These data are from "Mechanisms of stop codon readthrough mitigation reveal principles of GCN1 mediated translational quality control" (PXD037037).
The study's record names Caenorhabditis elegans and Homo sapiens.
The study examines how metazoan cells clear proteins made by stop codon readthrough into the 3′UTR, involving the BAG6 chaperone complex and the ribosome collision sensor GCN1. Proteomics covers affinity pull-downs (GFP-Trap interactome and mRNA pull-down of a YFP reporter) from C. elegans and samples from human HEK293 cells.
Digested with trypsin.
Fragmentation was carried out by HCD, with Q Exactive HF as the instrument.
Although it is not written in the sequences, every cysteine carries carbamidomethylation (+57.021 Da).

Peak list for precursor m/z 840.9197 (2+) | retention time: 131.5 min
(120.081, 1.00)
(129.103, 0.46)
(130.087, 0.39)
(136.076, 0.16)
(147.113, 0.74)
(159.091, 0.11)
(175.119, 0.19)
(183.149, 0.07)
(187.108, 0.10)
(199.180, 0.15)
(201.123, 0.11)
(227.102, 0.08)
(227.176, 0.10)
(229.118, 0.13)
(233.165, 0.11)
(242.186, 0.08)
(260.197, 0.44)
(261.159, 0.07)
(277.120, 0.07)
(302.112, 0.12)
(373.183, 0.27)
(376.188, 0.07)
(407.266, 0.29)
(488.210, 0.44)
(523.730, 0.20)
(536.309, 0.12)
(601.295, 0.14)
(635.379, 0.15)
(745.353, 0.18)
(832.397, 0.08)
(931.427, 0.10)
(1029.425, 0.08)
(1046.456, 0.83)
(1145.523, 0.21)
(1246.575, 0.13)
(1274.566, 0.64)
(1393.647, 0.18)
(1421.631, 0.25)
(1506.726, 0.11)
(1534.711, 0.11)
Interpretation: RTDDIGSWDVEFLK
Reliability: 0.99
Other contenders: none
Precursor error: +5.6 ppm
Matched intensity: 91%
Backbone bonds with an ion: 10 of 13
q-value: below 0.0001
Protein: Skp1-related protein (skr-1, G5ECU1)
Position in protein: 95-108
Species: Caenorhabditis elegans
Residues whose order the peaks leave open: R1-D3, G6-S7
Fragment assignments: immonium F at 120.081 | b9 at 1046.456 | y1 at 147.113 | b11 at 1274.566 | y1-H2O at 129.103 | b4 at 488.210 | y2 at 260.197 | y1-NH3 at 130.087 | y3 at 407.266 | b3 at 373.183 | b12 at 1421.631 | b10 at 1145.523 | b9++ at 523.730 | a12 at 1393.647 | b7 at 745.353 | y5 at 635.379 | b5 at 601.295 | a11 at 1246.575 | internal DI at 229.118 | internal WD at 302.112 | y4 at 536.309 | b13 at 1534.711 | y13-H2O at 1506.726 | internal FL-CO at 233.165 | immonium W at 159.091 | internal DI-CO at 201.123 | b8 at 931.427 | prec-NH3++ at 832.397 | y2-H2O at 242.186 | b9-NH3 at 1029.425 | internal EF at 277.120 | internal FL at 261.159 | internal VEF at 376.188